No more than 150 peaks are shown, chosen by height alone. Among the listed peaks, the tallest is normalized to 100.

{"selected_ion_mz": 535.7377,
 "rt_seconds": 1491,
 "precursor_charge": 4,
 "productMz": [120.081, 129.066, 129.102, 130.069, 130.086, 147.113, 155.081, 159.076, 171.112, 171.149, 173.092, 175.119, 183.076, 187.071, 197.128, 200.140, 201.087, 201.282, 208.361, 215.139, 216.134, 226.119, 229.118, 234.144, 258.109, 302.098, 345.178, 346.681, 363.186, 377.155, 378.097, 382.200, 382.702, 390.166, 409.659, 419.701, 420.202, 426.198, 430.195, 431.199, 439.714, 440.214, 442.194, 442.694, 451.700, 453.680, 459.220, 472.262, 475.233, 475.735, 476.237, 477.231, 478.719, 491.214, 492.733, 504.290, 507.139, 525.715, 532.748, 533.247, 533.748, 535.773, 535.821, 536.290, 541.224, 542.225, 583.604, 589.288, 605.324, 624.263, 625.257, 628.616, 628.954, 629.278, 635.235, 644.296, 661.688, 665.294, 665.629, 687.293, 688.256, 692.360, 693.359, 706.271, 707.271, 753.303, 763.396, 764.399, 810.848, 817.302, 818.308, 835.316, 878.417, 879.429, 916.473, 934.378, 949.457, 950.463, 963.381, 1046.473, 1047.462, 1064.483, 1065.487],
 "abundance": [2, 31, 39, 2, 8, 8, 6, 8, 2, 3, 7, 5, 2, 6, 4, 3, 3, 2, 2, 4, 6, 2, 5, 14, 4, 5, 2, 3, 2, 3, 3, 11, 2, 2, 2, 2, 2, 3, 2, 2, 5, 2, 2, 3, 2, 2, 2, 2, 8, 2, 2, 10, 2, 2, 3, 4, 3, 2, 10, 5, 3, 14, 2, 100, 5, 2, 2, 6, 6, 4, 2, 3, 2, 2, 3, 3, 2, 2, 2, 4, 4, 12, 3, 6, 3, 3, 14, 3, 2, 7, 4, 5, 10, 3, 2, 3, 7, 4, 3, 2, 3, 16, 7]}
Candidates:
- GAEAKDDM[Oxidation]EIDADASKNESK, probability 0.99
Chemical formula: C84H138N24O39S
Monoisotopic mass: 2138.9274 Da
Explained intensity: 57%
Cleavages seen: 14 of 19
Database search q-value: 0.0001
Source protein: DEK-C domain-containing protein (AXG93_2958s1190, A0A176VFR9)
Residues: 122-141
Organism: Marchantia polymorpha
Measured neutral mass: 2138.922 Da
Peak identities: 129.102 y1-H2O, 129.066 b2, 1064.483 y10, 234.144 y2, 763.396 y7, 692.360 y6, 382.200 y7^2, 878.417 y8, 532.748 y10^2, 477.231 y4, 130.086 y1-NH3, 159.076 int(AS), 475.233 y9^2, 147.113 y1, 173.092 y3-H2O^2, 1065.487 y10 isotope, 949.457 y9, 817.302 b8-NH3, 187.071 int(DA), 216.134 y2-H2O, 605.324 y5, 589.288 y11^2, 533.247 y10^2 isotope, 229.118 int(ID), 439.714 y8^2, 302.098 int(DAD), 258.109 b3, 818.308 b8-NH3 isotope, 950.463 y9 isotope, 687.293 b7, 200.140 int(AK), 533.748 y10^2 2nd isotope, 201.087 int(AE), 378.097 int(DDM[Oxidation]), 693.359 y6 isotope, 764.399 y7 isotope, 346.681 y6^2, 1047.462 y10-NH3, 507.139 int(DDM[Oxidation]E), 382.702 y7^2 isotope, 440.214 y8^2 isotope, 363.186 y3, 475.735 y9^2 isotope, 1046.473 y10-H2O, 459.220 y4-H2O, 130.069 b2 isotope, 431.199 y8-NH3^2, 390.166 int(M[Oxidation]EI), 345.178 y3-H2O, 476.237 y9^2 2nd isotope, 430.195 int(AKDD), 183.076 int(AE-H2O)

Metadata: The sample was obtained from Marchantia polymorpha. Digestion of the proteins employed trypsin. MS2 spectra: HCD, acquired on Orbitrap Exploris 480.